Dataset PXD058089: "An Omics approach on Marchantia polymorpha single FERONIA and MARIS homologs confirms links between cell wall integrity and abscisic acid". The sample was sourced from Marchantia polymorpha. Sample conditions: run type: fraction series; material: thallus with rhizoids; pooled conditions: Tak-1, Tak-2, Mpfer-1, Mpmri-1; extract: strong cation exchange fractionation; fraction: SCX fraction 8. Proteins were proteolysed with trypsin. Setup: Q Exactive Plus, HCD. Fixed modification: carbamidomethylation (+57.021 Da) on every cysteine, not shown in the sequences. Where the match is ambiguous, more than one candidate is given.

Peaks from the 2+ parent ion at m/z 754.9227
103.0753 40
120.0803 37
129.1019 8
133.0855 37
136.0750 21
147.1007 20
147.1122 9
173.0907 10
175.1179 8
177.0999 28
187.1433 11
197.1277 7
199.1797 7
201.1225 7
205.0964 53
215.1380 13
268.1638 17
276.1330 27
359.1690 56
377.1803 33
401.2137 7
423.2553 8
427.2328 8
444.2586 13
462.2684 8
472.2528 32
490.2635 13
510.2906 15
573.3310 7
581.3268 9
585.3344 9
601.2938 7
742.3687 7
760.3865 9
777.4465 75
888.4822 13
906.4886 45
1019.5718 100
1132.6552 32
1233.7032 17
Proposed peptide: GFATIIQ[Deamidated]PVASYLK
Estimated confidence: very strong
Calculated monoisotopic mass: 1507.8286 Da | Error: +1.5 ppm | Cleavages seen: 10 of 13 | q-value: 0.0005
Identified fragments:
y9	1019.5718
y7	777.4465
b4-H2O	359.1690
b2	205.0964
y8	906.4886
immonium F	120.0803
b4	377.1803
y10	1132.6552
b5-H2O	472.2528
a2	177.0999
b3	276.1330
immonium Y	136.0750
y11	1233.7032
PVA internal	268.1638
y4	510.2906
b5	490.2635
TI internal	215.1380
y8-H2O	888.4822
TI-CO internal	187.1433
AT internal	173.0907
y5	581.3268
b6-H2O	585.3344
y1	147.1122
y1-H2O	129.1019
a5	462.2684
y3	423.2553
PV internal	197.1277